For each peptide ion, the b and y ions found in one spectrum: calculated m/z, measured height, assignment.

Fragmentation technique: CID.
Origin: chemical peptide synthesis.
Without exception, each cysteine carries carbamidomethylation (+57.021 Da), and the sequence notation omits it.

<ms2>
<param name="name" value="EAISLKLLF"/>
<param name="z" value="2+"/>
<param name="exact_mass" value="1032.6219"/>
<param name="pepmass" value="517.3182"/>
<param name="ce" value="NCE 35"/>
<mass>904.587 868.550 833.549 755.466 720.465 642.382 633.433 520.349 452.797 434.779 417.278 401.203 392.254 360.736 314.171 279.170 201.087 166.086</mass>
<h>0.4 56.2 27.3 21.5 100.0 3.6 36.5 1.5 1.2 11.7 35.3 7.5 8.3 1.9 14.2 57.1 19.5 77.9</h>
<label>"y8" "b8" "y7" "b7" "y6" "b6" "y5" "y4" "y8^2" "b8^2" "y7^2" "b4" "y3" "y6^2" "b3" "y2" "b2" "y1"</label>
</ms2>

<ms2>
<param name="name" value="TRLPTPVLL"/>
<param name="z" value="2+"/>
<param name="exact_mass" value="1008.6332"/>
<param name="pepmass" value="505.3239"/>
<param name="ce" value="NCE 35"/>
<mass>878.546 765.462 752.492 666.393 639.408 569.341 542.355 468.293 454.800 441.307 439.777 383.235 371.240 344.254 333.700 258.156 245.186</mass>
<h>8.0 22.8 1.6 0.1 1.7 10.8 0.3 0.4 0.1 11.2 100.0 7.2 2.1 0.2 0.2 1.0 11.0</h>
<label>"b8" "b7" "y7" "b6" "y6" "b5" "y5" "b4" "y8^2" "y4" "b8^2" "b7^2" "b3" "y3" "b6^2" "b2" "y2"</label>
</ms2>

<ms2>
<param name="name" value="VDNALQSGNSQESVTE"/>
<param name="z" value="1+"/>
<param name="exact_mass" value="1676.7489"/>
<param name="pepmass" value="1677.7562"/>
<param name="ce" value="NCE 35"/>
<mass>1578.688 1530.703 1463.661 1429.655 1349.618 1330.587 1278.581 1243.555 1165.497 1114.512 1037.438 986.454 950.406 899.422 893.385 785.379 779.342 728.357 641.325 564.251</mass>
<h>1.2 38.0 17.5 100.0 5.5 20.6 23.4 54.9 40.0 20.1 46.4 15.1 18.4 25.3 3.0 2.6 0.8 2.9 9.2 1.1</h>
<label>"y15" "b15" "y14" "b14" "y13" "b13" "y12" "b12" "y11" "b11" "y10" "b10" "y9" "b9" "y8" "b8" "y7" "b7" "b6" "y5"</label>
</ms2>

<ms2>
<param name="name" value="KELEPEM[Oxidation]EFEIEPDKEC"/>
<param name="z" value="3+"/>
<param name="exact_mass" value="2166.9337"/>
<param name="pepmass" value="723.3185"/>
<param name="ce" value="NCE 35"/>
<mass>1732.762 1520.682 1391.640 1295.546 1278.556 1166.503 1149.513 1020.427 1019.435 1002.445 995.453 955.905 930.932 899.363 890.392 873.402 866.885 834.842 809.371 786.316 777.308 760.845 726.367 696.324 648.277 648.266 639.782 597.324 583.755 575.260 551.213 510.221 501.726 500.271 445.700 437.205 436.186 389.158 371.229 324.637 308.091 299.166 276.110 258.145</mass>
<h>0.1 2.2 2.2 0.3 5.5 0.3 2.3 2.2 4.0 3.1 40.1 0.4 6.6 1.5 10.5 1.1 1.2 13.9 1.6 0.3 19.8 100.0 0.2 34.1 77.2 77.2 11.6 0.5 1.1 5.6 1.6 1.1 3.9 16.1 2.5 0.6 1.1 1.0 1.5 4.6 0.8 0.2 0.3 0.8</h>
<label>"b14" "b12" "b11" "y10" "b10" "y9" "b9" "y16^2" "y8" "b8" "b16^2" "y15^2" "b15^2" "y14^2" "y7" "b7" "b14^2" "y13^2" "b13^2" "y12^2" "y6" "b12^2" "b6" "b11^2" "y10^2" "y5" "b10^2" "b5" "y9^2" "b9^2" "y4" "y8^2" "b8^2" "b4" "y7^2" "b7^2" "y3" "y6^2" "b3" "y5^2" "y2" "b5^2" "y4^2" "b2"</label>
</ms2>

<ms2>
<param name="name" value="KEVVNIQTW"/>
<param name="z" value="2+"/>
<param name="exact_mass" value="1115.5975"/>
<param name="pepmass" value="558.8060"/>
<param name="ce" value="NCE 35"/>
<mass>988.510 912.515 859.467 811.467 760.399 683.409 661.330 570.325 547.287 456.282 434.203 406.237 357.213 342.208 306.145 258.145 205.097</mass>
<h>29.6 100.0 4.4 79.2 20.1 43.7 29.8 8.1 14.7 92.0 36.7 9.2 23.8 2.6 64.9 6.6 82.0</h>
<label>"y8" "b8" "y7" "b7" "y6" "b6" "y5" "b5" "y4" "b4" "y3" "b7^2" "b3" "b6^2" "y2" "b2" "y1"</label>
</ms2>

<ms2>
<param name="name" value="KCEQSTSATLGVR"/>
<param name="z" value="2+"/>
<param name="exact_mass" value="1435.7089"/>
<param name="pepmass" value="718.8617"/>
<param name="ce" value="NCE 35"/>
<mass>1308.621 1262.604 1163.536 1148.591 1106.515 1019.548 993.431 892.383 891.489 821.346 804.457 734.314 703.410 654.814 633.266 631.806 616.378 582.272 574.799 546.234 545.341 510.278 497.219 446.248 444.293 418.175 411.177 352.208 331.209 308.692 289.133 274.187</mass>
<h>85.9 9.6 4.8 87.3 12.6 80.2 4.3 52.7 100.0 6.0 62.1 4.6 65.0 44.3 7.6 0.1 37.7 2.4 4.5 12.9 32.4 0.7 2.5 1.1 15.2 26.4 8.2 0.4 21.4 0.9 11.4 5.8</h>
<label>"y12" "b12" "b11" "y11" "b10" "y10" "b9" "b8" "y9" "b7" "y8" "b6" "y7" "y12^2" "b5" "b12^2" "y6" "b11^2" "y11^2" "b4" "y5" "y10^2" "b9^2" "y9^2" "y4" "b3" "b7^2" "y7^2" "y3" "y6^2" "b2" "y2"</label>
</ms2>

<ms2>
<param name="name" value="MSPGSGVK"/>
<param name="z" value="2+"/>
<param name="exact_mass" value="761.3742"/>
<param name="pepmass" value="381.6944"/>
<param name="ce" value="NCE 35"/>
<mass>631.341 616.276 544.309 517.208 460.186 447.256 390.235 373.154 316.174 316.133 303.203 272.658 246.181 224.132 219.080 147.113</mass>
<h>18.1 8.7 95.8 12.8 13.2 2.9 5.4 100.0 8.0 8.0 13.8 47.1 3.6 2.9 46.1 22.2</h>
<label>"y7" "b7" "y6" "b6" "b5" "y5" "y4" "b4" "y7^2" "b3" "y3" "y6^2" "y2" "y5^2" "b2" "y1"</label>
</ms2>

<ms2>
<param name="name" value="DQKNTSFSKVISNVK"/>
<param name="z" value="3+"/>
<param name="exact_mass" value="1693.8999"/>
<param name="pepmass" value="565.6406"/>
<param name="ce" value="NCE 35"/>
<mass>1323.727 1248.658 1209.684 1108.636 1036.506 1021.604 908.411 874.536 821.379 790.444 787.504 774.904 726.414 674.310 668.349 662.367 659.409 624.833 605.346 587.278 568.291 560.340 554.822 518.757 511.306 486.231 454.709 447.256 437.771 411.193 394.255 372.188 360.224 330.208 294.143 246.181 244.093 224.132</mass>
<h>0.2 0.2 0.6 1.0 2.4 1.7 5.8 8.4 5.1 2.0 8.6 6.4 100.0 5.3 3.6 82.5 48.2 5.1 11.8 4.4 0.2 28.5 17.0 5.4 8.5 6.9 2.2 14.9 9.9 1.1 7.0 2.2 2.7 3.1 0.5 2.9 10.5 0.2</h>
<label>"y12" "b11" "y11" "y10" "b9" "y9" "b8" "y8" "b7" "y14^2" "y7" "b14^2" "y13^2" "b6" "b12^2" "y12^2" "y6" "b11^2" "y11^2" "b5" "b10^2" "y5" "y10^2" "b9^2" "y9^2" "b4" "b8^2" "y4" "y8^2" "b7^2" "y7^2" "b3" "y3" "y6^2" "b5^2" "y2" "b2" "y4^2"</label>
</ms2>

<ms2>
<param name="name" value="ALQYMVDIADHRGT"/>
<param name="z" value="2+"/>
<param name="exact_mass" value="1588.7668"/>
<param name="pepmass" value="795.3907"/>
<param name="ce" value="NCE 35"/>
<mass>1405.653 1277.594 1257.593 1120.534 1114.531 1005.507 983.490 934.470 884.422 821.386 769.395 759.872 735.862 707.351 706.359 703.330 656.311 639.301 629.300 607.291 585.274 557.769 492.249 476.250 470.247 442.715 385.201 333.188 313.187</mass>
<h>3.6 37.1 8.9 5.5 56.3 10.1 81.5 21.5 100.0 18.3 73.8 15.2 27.8 41.8 25.0 42.2 63.0 25.7 1.1 23.6 33.4 3.9 3.0 18.5 96.6 1.1 0.6 7.0 15.8</h>
<label>"y12" "y11" "b11" "b10" "y10" "b9" "y9" "b8" "y8" "b7" "y7" "y13^2" "b13^2" "b12^2" "b6" "y12^2" "y6" "y11^2" "b11^2" "b5" "y5" "y10^2" "y9^2" "b4" "y4" "y8^2" "y7^2" "y3" "b3"</label>
</ms2>

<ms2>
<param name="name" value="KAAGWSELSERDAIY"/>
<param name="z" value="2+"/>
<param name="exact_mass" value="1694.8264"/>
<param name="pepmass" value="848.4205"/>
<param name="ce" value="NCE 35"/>
<mass>1567.739 1514.760 1496.702 1425.664 1401.676 1368.643 1330.639 1215.612 1182.564 1095.532 1059.510 966.489 930.468 853.405 843.436 784.373 766.373 757.884 748.854 730.352 713.336 701.341 684.825 665.823 637.330 608.309 601.309 548.269 530.259 514.277 481.229 427.206 422.222 366.202 328.198 295.165 271.176</mass>
<h>7.2 0.3 9.7 7.3 2.2 4.6 1.5 1.2 22.8 7.3 4.2 12.1 2.0 5.1 0.1 1.3 8.2 100.0 7.3 5.5 1.1 27.1 1.5 25.1 9.0 3.4 4.0 0.4 0.3 5.8 0.1 0.2 0.2 0.2 0.8 0.9 0.9</h>
<label>"y14" "b14" "y13" "y12" "b13" "y11" "b12" "b11" "y10" "y9" "b10" "y8" "b9" "y7" "b8" "y14^2" "y6" "b14^2" "y13^2" "b7" "y12^2" "b13^2" "y11^2" "b12^2" "y5" "b11^2" "b6" "y9^2" "b10^2" "b5" "y4" "y7^2" "b8^2" "y3" "b4" "y2" "b3"</label>
</ms2>

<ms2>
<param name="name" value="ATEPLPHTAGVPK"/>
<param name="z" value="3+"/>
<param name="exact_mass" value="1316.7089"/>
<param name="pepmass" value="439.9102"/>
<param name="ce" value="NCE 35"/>
<mass>1016.589 919.536 806.452 709.399 623.843 609.324 586.309 573.319 572.340 537.783 512.271 508.798 488.248 471.293 460.272 424.219 403.730 400.255 399.187 373.695 355.203 343.234 302.135 286.674 244.166 173.092 172.121 147.113</mass>
<h>0.1 0.1 1.6 0.1 6.1 0.4 0.6 60.4 0.9 0.9 0.2 100.0 0.2 0.6 0.9 0.1 9.4 0.6 0.1 0.3 0.9 0.2 3.8 0.1 0.8 8.8 0.1 0.1</h>
<label>"y10" "y9" "y8" "y7" "y12^2" "b6" "b12^2" "y11^2" "y6" "b11^2" "b5" "y10^2" "b10^2" "y5" "y9^2" "b8^2" "y8^2" "y4" "b4" "b7^2" "y7^2" "y3" "b3" "y6^2" "y2" "b2" "y3^2" "y1"</label>
</ms2>